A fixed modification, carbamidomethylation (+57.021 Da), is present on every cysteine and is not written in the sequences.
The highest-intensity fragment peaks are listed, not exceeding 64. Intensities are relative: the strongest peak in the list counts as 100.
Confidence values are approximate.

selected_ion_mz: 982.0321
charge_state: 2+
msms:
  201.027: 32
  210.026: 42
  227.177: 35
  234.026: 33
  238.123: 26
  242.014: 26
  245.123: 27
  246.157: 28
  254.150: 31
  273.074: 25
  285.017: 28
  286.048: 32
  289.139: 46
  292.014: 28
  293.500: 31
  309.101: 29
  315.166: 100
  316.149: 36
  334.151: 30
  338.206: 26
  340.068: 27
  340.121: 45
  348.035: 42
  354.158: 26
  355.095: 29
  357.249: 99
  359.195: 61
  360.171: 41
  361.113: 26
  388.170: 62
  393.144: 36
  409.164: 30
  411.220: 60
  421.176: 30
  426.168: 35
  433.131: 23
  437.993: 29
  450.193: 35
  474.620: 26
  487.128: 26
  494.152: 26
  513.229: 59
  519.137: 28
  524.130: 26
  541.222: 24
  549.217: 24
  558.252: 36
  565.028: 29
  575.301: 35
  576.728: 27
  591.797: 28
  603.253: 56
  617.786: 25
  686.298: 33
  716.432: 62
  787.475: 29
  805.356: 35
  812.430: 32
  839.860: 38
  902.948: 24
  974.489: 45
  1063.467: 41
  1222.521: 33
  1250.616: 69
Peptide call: GDASNLIFASSLAPVYPLK
Confidence: tentative
Other candidates: n/a
Measured neutral mass: 1962.050 Da
Annotation: 357.249 y3; 716.432 y6; 558.252 b6; 787.475 y7; 541.222 b6-NH3

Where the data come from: Taxonomy: Saccharomyces cerevisiae. The sample: material: mitochondria. The peptides come from proteins digested with trypsin. Mass spectrometer: impact II. Fragment peaks have been charge-reduced to 1+ wherever their charge could be determined.